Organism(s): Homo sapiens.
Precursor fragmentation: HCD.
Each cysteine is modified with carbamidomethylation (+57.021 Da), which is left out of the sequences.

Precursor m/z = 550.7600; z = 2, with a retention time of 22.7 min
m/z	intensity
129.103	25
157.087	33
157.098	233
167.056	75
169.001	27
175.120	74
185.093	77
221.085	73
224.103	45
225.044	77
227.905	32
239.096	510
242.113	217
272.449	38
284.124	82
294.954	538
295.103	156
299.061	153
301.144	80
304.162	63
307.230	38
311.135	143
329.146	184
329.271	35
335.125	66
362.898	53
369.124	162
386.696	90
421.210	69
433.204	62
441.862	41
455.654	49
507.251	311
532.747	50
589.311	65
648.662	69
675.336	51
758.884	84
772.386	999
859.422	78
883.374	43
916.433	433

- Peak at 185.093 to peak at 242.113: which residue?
  Spacing 57.020 -> glycine (G), residue mass 57.021.

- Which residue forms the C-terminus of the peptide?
  R = arginine.

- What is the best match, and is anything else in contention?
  {"SPGSPLEEER": "90%"}

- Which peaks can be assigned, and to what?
  y6: 772.386
y8: 916.433
y9 2+: 507.251
a2: 157.098
b3: 242.113
b4: 329.146
b4-H2O: 311.135
y6 2+: 386.696
y7: 859.422
b2: 185.093
y1: 175.120
y7-H2O 2+: 421.210
y2: 304.162
y3: 433.204
y5: 675.336
b3-H2O: 224.103

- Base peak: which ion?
  The ion observed at m/z 772.386 is y6. It represents the last 6 residues (PLEEER), charge 1+.

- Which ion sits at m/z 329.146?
  Ion: b4. m/z: 329.146. Corresponds to the first 4 residues (SPGS), charge 1+.

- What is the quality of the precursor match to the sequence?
  The computed m/z is 550.7646; the error is therefore -8.3 ppm.

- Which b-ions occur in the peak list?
  b2, b3 and b4.